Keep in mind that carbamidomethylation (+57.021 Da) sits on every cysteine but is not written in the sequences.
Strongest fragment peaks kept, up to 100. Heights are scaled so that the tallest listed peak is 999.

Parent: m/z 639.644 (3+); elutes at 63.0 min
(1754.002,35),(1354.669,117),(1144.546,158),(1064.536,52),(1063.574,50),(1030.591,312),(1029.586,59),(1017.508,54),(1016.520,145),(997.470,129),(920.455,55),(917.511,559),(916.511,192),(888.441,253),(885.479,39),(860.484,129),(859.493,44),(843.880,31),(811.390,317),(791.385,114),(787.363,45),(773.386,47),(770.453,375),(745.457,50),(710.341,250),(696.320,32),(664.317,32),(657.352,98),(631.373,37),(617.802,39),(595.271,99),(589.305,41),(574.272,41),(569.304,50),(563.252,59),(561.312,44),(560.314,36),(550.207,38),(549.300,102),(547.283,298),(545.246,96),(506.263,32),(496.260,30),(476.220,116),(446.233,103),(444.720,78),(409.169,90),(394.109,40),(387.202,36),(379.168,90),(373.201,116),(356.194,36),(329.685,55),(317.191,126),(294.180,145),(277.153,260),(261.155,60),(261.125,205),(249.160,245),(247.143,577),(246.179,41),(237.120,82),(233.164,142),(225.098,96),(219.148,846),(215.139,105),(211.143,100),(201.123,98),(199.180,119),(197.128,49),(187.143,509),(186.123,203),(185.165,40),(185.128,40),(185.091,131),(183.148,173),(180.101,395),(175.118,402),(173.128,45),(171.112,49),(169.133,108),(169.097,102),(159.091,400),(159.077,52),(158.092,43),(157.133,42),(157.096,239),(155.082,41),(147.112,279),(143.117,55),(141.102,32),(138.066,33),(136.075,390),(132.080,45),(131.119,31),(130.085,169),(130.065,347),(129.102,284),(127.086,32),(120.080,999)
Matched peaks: y1 = 175.118; y3 = 317.191; y4 = 446.233; y5 = 547.283; y6 = 710.341; y7 = 811.390; y8 = 997.470; y9 = 1144.546; y11 = 1354.669; b2 = 185.091; b6 = 563.252; b8 = 773.386; b8(2+) = 387.202; b9 = 920.455; y1-17 = 158.092; b6-18 = 545.246; a2 = 157.096; internal GPSH = 379.168; internal PGPSH = 476.220; imm. F = 120.080; imm. Y = 136.075; imm. W = 159.091
Proposed peptides:
1) SPGPSHPIFWTYTEAAR - confident
Mods: none
Molecular formula: C89H125N23O25
Monoisotopic mass: 1915.9217 Da
Order not shown by the fragments: S1-P2, G3-H6, P7-I8

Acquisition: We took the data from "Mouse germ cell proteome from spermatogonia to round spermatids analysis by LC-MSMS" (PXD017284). The material is from Mus musculus. Recorded for this sample: material: male germ cells; fraction: fraction 4. Enzymatic digestion was performed using trypsin. The instrument was Q Exactive HF, and the fragmentation method was HCD.